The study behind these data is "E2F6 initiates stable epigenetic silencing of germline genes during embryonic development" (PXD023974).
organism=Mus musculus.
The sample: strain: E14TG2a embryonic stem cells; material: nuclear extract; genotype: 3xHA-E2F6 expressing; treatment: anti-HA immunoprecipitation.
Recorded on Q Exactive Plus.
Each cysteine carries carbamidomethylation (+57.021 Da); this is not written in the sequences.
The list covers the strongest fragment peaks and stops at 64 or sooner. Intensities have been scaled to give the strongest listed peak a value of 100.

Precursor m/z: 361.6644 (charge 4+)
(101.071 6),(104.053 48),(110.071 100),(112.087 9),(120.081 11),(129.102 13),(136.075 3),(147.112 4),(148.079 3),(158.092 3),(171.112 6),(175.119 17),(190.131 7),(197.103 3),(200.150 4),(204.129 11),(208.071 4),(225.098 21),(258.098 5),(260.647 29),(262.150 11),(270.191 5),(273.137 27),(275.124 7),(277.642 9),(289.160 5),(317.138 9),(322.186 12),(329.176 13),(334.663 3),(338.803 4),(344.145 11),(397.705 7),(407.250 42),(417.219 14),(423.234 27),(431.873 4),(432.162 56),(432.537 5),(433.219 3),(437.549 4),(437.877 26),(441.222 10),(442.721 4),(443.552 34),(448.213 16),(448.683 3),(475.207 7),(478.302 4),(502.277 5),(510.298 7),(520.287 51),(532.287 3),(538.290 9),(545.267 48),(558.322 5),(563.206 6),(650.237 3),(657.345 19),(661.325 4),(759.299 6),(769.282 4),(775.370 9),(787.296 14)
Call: RCDMSHHPTFR - very high
Elemental formula: C59H90N22O17S2
Precursor mass error: -0.7 ppm
Intensity explained: 56%
Bonds covered: 9 of 10
Source protein: Lethal(3)malignant brain tumor-like protein 2 (L3mbtl2, P59178)
Residues whose order the peaks leave open: R1-C2
Explained peaks:
y1: 175.119
y2: 322.186
y3: 423.234
y4: 520.287
y4++: 260.647
y5: 657.345
y5++: 329.176
y6++: 397.705
y7++: 441.222
b2: 317.138
b3: 432.162
b4: 563.206
b5: 650.237
b6: 787.296
y1-NH3: 158.092
y4-H2O: 502.277
b3-NH3++: 208.071
b6-H2O: 769.282
a6: 759.299
int(SH-CO): 197.103
int(SH): 225.098
int(HH): 275.124
imm. M: 104.053
imm. H: 110.071
imm. R-NH3: 112.087
imm. F: 120.081